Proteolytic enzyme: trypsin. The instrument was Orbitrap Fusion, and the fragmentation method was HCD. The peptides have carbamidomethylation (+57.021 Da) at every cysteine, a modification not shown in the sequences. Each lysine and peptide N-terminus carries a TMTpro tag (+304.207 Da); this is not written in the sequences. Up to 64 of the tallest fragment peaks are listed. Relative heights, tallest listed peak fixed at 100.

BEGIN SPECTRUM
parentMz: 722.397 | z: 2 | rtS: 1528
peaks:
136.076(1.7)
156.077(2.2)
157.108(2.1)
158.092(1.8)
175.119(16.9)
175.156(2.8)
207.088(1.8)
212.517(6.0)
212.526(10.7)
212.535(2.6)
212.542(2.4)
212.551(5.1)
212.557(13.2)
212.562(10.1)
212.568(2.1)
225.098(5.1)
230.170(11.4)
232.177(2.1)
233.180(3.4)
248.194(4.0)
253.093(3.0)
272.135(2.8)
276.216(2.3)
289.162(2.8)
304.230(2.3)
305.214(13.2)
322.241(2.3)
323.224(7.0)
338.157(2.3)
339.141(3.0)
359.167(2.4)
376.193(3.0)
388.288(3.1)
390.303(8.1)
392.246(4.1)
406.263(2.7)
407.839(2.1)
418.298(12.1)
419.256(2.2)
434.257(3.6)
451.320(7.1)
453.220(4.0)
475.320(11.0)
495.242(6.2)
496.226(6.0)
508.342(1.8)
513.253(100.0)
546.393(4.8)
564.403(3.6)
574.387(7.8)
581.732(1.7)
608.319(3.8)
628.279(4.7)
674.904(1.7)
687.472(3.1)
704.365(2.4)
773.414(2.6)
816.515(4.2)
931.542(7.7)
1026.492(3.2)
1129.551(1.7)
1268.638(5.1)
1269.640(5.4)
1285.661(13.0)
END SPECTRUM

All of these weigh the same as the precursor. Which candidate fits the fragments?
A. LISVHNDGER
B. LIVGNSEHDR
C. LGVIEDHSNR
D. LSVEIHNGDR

The answer is C.

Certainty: near certain
Identified fragments: {"y1-H2O": 157.108, "y1-NH3": 158.092, "y1": 175.119, "int. HS-H2O": 207.088, "int. HS": 225.098, "int. DH": 253.093, "y2-NH3": 272.135, "y2": 289.162, "intact tag": 305.214, "int. HSN": 339.141, "y3-NH3": 359.167, "y3": 376.193, "a1": 390.303, "b1": 418.298, "b2": 475.320, "y4-H2O": 495.242, "y4-NH3": 496.226, "y4": 513.253, "a3": 546.393, "b3": 574.387, "y5": 628.279, "b4": 687.472, "b5": 816.515, "b6": 931.542, "y9": 1026.492}